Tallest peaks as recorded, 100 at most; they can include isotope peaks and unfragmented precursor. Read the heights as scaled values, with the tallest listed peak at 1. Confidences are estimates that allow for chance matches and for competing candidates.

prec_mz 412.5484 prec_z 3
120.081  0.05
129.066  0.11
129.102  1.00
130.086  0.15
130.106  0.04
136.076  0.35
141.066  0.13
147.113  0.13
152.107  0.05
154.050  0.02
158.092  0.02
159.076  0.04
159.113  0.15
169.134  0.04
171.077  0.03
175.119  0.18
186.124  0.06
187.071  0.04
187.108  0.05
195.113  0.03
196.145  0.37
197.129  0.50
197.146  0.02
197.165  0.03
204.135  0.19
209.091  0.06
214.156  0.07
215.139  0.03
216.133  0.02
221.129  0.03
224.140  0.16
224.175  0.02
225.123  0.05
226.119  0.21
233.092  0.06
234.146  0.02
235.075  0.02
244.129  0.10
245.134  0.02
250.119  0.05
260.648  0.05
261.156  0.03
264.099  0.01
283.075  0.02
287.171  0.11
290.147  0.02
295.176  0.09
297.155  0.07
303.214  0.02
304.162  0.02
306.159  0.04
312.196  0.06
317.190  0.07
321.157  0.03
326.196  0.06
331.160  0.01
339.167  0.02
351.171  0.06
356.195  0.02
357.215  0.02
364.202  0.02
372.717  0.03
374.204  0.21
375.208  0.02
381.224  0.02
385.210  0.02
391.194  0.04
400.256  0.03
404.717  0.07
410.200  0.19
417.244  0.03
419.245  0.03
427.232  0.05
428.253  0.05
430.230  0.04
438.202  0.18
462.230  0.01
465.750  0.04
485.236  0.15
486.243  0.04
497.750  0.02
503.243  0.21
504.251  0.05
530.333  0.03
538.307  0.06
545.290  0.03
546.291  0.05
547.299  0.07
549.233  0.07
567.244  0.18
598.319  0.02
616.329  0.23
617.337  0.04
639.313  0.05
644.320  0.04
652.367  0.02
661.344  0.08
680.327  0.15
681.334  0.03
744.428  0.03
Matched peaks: 129.10 is y_1-H2O; 130.09 is y_1-NH3; 130.11 is y_1-H2O 13C; 147.11 is y_1; 186.12 is y_2-H2O; 187.11 is y_2-NH3; 204.14 is y_2; 214.16 is a_2; 224.14 is b_2-H2O; 225.12 is b_2-NH3; 287.17 is y_3-CH4SO; 295.18 is b_3-H2O; 326.20 is b_6-H2O^2; 351.17 is y_3; 357.22 is int(DKL); 372.72 is y_7-CH4SO^2; 374.20 is y_4-CH4SO; 375.21 is y_4-CH4SO 13C; 404.72 is y_7^2; 410.20 is b_4-H2O; 428.25 is int(LADK); 430.23 is y_8-CH4SO^2; 438.20 is y_4; 462.23 is y_8^2; 465.75 is y_9-CH4SO^2; 497.75 is y_9^2; 503.24 is y_5-CH4SO; 504.25 is y_5-CH4SO 13C; 545.29 is y_10-H2O^2; 549.23 is y_5-H2O; 567.24 is y_5; 616.33 is y_6-CH4SO; 617.34 is y_6-CH4SO 13C; 652.37 is b_6-NH3; 680.33 is y_6; 681.33 is y_6 13C; 744.43 is y_7-CH4SO
Possible peptides:
#1 QLADKLESM[Oxidation]GK (99%)
Molecular formula: C51H90N14O19S
Bonds covered: 9 of 10
Protein: proton-translocating NAD(P)(+) transhydrogenase (pntB, Q73NG4)
Species: Treponema denticola
Observed mass: 1234.623 Da
Residues the ladder does not order: Q1-L2

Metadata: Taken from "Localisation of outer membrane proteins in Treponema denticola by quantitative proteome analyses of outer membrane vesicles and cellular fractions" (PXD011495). Organism(s): Treponema denticola ATCC 35405. Digestion was done with trypsin. Peptides were fragmented with HCD and the spectra were recorded on Q Exactive.